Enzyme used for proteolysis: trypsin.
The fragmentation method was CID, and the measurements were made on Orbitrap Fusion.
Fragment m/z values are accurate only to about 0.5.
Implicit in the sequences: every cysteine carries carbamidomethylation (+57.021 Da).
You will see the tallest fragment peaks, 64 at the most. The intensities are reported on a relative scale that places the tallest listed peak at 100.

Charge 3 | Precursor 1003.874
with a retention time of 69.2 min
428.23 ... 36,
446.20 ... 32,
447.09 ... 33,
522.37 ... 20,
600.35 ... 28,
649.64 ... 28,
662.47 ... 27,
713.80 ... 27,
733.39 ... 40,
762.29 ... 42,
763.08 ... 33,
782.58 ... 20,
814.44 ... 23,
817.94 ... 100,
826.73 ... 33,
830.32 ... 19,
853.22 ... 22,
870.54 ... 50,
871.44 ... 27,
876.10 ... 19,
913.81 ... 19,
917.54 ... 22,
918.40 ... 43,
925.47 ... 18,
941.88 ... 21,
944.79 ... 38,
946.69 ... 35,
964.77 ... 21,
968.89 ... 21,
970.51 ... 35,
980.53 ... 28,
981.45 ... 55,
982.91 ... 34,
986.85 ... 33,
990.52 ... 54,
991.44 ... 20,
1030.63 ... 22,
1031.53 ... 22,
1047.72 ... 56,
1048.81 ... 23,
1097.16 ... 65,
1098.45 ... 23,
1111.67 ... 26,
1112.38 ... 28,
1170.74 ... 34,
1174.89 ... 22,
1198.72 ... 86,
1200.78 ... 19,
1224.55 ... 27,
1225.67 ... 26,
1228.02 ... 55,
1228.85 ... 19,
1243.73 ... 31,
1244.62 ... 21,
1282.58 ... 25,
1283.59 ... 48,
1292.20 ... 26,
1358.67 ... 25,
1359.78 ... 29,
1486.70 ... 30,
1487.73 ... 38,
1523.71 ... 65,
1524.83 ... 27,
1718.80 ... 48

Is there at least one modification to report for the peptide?
No, there is none to report.

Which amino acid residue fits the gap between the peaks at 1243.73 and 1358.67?
Observed 114.94, residue mass 115.03, matched to aspartate (D).

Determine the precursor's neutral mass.
A neutral mass of 3008.600 Da follows from (m/z − 1.00728) × 3.

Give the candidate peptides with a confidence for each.
ISNLKDFVLNVDQPEVSLQHATDSALR
Confidence: almost certain
Other possibilities: none

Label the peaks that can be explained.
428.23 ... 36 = b4,
446.20 ... 32 = y4,
447.09 ... 33 = n/a,
522.37 ... 20 = n/a,
600.35 ... 28 = n/a,
649.64 ... 28 = y12²⁺,
662.47 ... 27 = y6,
713.80 ... 27 = y13²⁺,
733.39 ... 40 = y7,
762.29 ... 42 = y14²⁺,
763.08 ... 33 = n/a,
782.58 ... 20 = n/a,
814.44 ... 23 = n/a,
817.94 ... 100 = n/a,
826.73 ... 33 = y15²⁺,
830.32 ... 19 = n/a,
853.22 ... 22 = n/a,
870.54 ... 50 = y8,
871.44 ... 27 = y8+i,
876.10 ... 19 = n/a,
913.81 ... 19 = n/a,
917.54 ... 22 = b8,
918.40 ... 43 = n/a,
925.47 ... 18 = n/a,
941.88 ... 21 = n/a,
944.79 ... 38 = n/a,
946.69 ... 35 = n/a,
964.77 ... 21 = n/a,
968.89 ... 21 = n/a,
970.51 ... 35 = n/a,
980.53 ... 28 = y9-H2O,
981.45 ... 55 = n/a,
982.91 ... 34 = n/a,
986.85 ... 33 = n/a,
990.52 ... 54 = y18²⁺,
991.44 ... 20 = n/a,
1030.63 ... 22 = b9,
1031.53 ... 22 = n/a,
1047.72 ... 56 = n/a,
1048.81 ... 23 = n/a,
1097.16 ... 65 = n/a,
1098.45 ... 23 = n/a,
1111.67 ... 26 = y10,
1112.38 ... 28 = n/a,
1170.74 ... 34 = n/a,
1174.89 ... 22 = b21²⁺,
1198.72 ... 86 = y11,
1200.78 ... 19 = n/a,
1224.55 ... 27 = n/a,
1225.67 ... 26 = n/a,
1228.02 ... 55 = y22²⁺,
1228.85 ... 19 = n/a,
1243.73 ... 31 = b11,
1244.62 ... 21 = b11+i,
1282.58 ... 25 = b23²⁺ or y23-H2O²⁺,
1283.59 ... 48 = n/a,
1292.20 ... 26 = n/a,
1358.67 ... 25 = b12,
1359.78 ... 29 = n/a,
1486.70 ... 30 = b13,
1487.73 ... 38 = n/a,
1523.71 ... 65 = y14,
1524.83 ... 27 = y14+i,
1718.80 ... 48 = n/a